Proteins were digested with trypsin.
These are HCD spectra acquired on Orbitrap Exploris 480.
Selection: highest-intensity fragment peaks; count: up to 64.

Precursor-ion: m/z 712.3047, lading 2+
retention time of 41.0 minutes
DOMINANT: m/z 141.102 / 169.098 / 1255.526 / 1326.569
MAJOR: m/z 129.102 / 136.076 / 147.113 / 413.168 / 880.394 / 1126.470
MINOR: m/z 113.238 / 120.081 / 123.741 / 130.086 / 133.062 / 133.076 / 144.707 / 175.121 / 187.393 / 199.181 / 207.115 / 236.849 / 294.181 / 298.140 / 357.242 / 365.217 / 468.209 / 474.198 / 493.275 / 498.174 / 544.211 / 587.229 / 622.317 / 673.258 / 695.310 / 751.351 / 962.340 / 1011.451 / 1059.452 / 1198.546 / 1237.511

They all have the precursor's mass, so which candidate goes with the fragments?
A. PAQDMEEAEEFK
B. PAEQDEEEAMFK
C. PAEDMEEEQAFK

It is C, PAEDMEEEQAFK. Series b and y, matched ions: 5 for A, 7 for B and 16 for C.

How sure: high, 99%
Labelled peaks: 147.11: y1+; 294.18: y2+; 365.22: y3+; 493.28: y4+; 622.32: y5+; 751.35: y6+; 880.39: y7+; 1011.45: y8+; 1126.47: y9+; 1255.53: y10+; 1326.57: y11+; 169.10: b2+; 298.14: b3+; 413.17: b4+; 544.21: b5+; 673.26: b6+; 129.10: y1-H2O+; 130.09: y1-NH3+; 1237.51: y10-H2O+; 141.10: a2+; 120.08: imm F